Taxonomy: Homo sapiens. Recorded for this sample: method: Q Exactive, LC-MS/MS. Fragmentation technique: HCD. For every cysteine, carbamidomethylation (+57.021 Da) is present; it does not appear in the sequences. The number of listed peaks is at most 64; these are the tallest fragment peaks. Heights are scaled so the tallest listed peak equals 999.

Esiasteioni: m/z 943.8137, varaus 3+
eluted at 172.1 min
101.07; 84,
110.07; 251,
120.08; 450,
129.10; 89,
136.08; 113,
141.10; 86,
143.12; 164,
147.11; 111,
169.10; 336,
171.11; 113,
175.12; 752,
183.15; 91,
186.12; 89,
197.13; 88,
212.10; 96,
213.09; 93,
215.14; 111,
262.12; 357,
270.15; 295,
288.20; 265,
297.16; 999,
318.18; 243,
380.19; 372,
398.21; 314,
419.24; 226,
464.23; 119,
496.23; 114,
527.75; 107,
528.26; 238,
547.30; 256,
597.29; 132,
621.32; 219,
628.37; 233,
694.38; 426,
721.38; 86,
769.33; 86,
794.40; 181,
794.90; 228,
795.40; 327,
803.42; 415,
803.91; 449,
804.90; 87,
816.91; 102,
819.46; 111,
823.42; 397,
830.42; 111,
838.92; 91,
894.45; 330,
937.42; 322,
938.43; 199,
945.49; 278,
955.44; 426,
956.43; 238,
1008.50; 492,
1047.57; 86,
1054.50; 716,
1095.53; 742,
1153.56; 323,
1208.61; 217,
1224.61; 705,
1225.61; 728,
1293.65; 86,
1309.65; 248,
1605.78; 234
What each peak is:
  101.07 immonium Q
  110.07 immonium H
  120.08 immonium F
  141.10 AP-CO internal
  143.12 VA-CO internal
  169.10 AP internal
  171.11 VA internal
  175.12 y1
  197.13 TL-H2O internal
  215.14 TL internal
  288.20 y2
  297.16 PAQ internal
  398.21 PAQT internal
  419.24 y3
  496.23 b5
  527.75 b11^2+
  547.30 y4
  597.29 b6
  694.38 y5
  769.33 b8
  794.40 y14-H2O^2+
  794.90 y14-NH3^2+
  803.42 y14^2+
  803.91 y14^2+ isotope
  823.42 y6
  830.42 y15-NH3^2+
  838.92 y15^2+
  894.45 y7
  937.42 b10-H2O
  955.44 b10
  1008.50 y8
  1054.50 b11
  1095.53 y9
  1153.56 b12
  1208.61 y10
  1224.61 b13
  1225.61 b13 isotope
  1309.65 y11
  1605.78 y14
Rank 1: AMGVHTGDSVVVAPAQTLSNAEFQMLR
Probability correct: 99%
Competing matches: none close
PTMs: none
Mass error: +8.6 ppm
Share of listed intensity explained: 74%
Bonds covered: 18 of 26
Taxon: Homo sapiens
Neutral mass: 2828.419 Da
Residues whose order the peaks leave open: A1-H5, G7-D8, S9-V10, P14-Q16